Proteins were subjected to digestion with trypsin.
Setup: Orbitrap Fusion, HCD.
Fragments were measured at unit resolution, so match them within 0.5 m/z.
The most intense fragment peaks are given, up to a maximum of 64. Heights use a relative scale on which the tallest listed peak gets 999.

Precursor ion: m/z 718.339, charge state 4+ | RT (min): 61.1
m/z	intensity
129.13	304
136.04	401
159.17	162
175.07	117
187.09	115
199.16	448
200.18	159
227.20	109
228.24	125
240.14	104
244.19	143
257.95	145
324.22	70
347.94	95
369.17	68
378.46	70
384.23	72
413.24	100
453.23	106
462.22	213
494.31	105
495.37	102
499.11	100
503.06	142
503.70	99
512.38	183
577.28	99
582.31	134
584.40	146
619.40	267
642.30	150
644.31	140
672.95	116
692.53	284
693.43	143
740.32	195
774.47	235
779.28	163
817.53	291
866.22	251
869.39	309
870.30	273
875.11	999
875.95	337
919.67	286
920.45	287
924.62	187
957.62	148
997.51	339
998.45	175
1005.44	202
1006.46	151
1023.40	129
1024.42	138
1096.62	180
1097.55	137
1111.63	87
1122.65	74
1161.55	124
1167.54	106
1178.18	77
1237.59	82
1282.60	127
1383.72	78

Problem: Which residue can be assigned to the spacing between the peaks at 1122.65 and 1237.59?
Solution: The gap comes to 114.94. The residue that fits is aspartate (D), residue mass 115.03.

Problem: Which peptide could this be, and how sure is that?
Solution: LLDAHEEQSVDSYTDAVKEYDSISR (prob. 0.99)

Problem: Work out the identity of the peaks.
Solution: 175.07 y1; 462.22 y4; 577.28 y5; 740.32 y6; 869.39 y7; 997.51 y8; 1167.54 y10; 584.40 y10^2+; 1282.60 y11; 1383.72 y12; 692.53 y12^2+; 817.53 y14^2+; 875.11 y15^2+; 924.62 y16^2+; 227.20 b2; 413.24 b4; 1023.40 b9; 512.38 b9^2+; 1122.65 b10; 1237.59 b11; 619.40 b11^2+; 244.19 y2-H2O; 324.22 b3-H2O; 1005.44 b9-H2O; 199.16 a2; 1096.62 y9 or y19^2+; 136.04 Imm-Y; 998.45 y8 13C